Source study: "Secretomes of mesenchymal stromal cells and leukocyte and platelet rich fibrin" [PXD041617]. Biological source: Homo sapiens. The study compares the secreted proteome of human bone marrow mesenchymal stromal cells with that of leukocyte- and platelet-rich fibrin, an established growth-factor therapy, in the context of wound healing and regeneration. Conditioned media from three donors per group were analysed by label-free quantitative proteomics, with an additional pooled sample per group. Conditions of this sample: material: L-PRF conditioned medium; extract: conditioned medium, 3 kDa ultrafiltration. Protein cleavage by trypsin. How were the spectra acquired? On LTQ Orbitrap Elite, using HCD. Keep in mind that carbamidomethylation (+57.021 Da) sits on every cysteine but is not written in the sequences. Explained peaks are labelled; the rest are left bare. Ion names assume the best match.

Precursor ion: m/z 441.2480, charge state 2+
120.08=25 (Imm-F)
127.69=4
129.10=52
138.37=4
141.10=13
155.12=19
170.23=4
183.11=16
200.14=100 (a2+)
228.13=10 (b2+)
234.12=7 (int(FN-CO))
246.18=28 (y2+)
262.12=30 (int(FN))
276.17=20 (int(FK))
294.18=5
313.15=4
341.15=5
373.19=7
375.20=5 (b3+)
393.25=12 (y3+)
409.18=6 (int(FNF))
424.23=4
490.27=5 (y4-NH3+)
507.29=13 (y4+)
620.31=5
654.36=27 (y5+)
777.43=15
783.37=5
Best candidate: NIFNFKV (95%)
PTMs: none | Molecular formula: C43H64N10O10 | Calculated mass: 880.4807 Da | Error: +0.9 ppm | Protein's organism: Homo sapiens | Measured neutral mass: 880.481 Da | Stretches of unproven order: N1-I2, K6-V7